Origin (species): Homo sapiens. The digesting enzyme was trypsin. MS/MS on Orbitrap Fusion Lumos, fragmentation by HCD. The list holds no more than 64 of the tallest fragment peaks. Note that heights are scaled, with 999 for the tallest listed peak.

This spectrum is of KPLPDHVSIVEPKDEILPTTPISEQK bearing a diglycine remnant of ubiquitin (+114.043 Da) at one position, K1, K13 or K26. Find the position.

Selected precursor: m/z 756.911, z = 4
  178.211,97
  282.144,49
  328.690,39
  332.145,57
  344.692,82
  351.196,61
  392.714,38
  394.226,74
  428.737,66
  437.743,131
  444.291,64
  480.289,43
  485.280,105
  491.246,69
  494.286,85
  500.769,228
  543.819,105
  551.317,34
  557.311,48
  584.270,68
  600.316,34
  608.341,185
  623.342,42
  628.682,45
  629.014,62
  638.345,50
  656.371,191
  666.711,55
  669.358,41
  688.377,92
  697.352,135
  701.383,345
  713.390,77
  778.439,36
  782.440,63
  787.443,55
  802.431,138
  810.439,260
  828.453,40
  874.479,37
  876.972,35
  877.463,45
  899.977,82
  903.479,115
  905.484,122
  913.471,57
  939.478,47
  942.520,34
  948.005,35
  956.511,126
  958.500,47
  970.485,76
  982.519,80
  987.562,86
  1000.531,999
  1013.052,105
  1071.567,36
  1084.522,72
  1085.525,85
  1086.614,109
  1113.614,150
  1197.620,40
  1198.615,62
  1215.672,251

Site assignment: K13 (KPLPDHVSIVEPK[GG]DEILPTTPISEQK). With the modification on K13 there is a fit to b8(2+) at 437.743, b11(2+) at 608.341 and b11 at 1215.672; with it on K1 there is not. When tested against y9(2+) at 500.769, y6 at 701.383 and y9 at 1000.531, the placement at K13 holds and the placement at K26 does not.

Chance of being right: 0.99
Peaks accounted for: 1000.531 is y9; 701.383 is y6; 810.439 is int(PK[GG]DEIL); 1215.672 is b11; 500.769 is y9(2+); 608.341 is b11(2+); 1113.614 is y10; 802.431 is y7; 697.352 is int(PK[GG]DEI); 437.743 is b8(2+); 956.511 is b16(2+); 905.484 is y15(2+); 903.479 is y8; 543.819 is b10(2+); 1013.052 is b17(2+); 485.280 is b9-H2O(2+); 688.377 is b6; 987.562 is b9; 494.286 is b9(2+); 344.692 is b6(2+); 899.977 is b15(2+); 982.519 is y9-H2O; 394.226 is b7(2+); 491.246 is y4; 584.270 is int(EPK[GG]D); 428.737 is b8-H2O(2+); 351.196 is y6(2+); 787.443 is b7; 557.311 is y10(2+); 392.714 is y7-H2O(2+); 874.479 is b8; 948.005 is b16-NH3(2+); 551.317 is b5; 600.316 is b15(3+)